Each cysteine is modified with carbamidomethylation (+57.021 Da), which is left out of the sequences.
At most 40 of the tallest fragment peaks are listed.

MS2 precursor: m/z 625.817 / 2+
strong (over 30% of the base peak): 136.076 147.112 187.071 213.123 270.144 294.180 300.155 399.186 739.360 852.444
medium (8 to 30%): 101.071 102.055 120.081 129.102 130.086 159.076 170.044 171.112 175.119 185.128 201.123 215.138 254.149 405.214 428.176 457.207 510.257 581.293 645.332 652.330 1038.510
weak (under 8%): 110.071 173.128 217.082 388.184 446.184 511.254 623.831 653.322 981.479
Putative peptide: [Acetyl]-GLGEISAASEFK
How sure: 99%
Alternative assignments: none
Modified residues: acetylation on the N-terminus
Elemental formula: C55H87N13O20
Calculated monoisotopic mass: 1249.6190 Da
Matched intensity: 81%
Backbone bonds with an ion: 9 of 11
Source protein: Neural cell adhesion molecule 1 (NCAM1, P13591)
Position in protein: 593-604
Observed mass: 1249.619 Da
Residues whose order the peaks leave open: G1-L2, S9-E10
Fragment ions: 270.144 (b3), 213.123 (b2), 187.071 (int GE), 739.360 (y7), 294.180 (y2), 399.186 (b4), 852.444 (y8), 300.155 (int LGE), 147.112 (y1), 129.102 (y1-H2O), 510.257 (y4), 652.330 (y6), 120.081 (Imm-F), 581.293 (y5), 1038.510 (y10), 130.086 (y1-NH3), 171.112 (int LG), 185.128 (a2), 102.055 (Imm-E), 159.076 (int SA), 201.123 (int IS), 405.214 (y3-H2O), 981.479 (y9), 173.128 (int IS-CO), 217.082 (int SE)

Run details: This one is from Homo sapiens. Recorded for this sample: run type: fraction series; material: post-mortem brain tissue; clinical group: dementia; fraction: ERLIC fraction 07. Digestion of the proteins employed trypsin. Note that fragmentation was by HCD.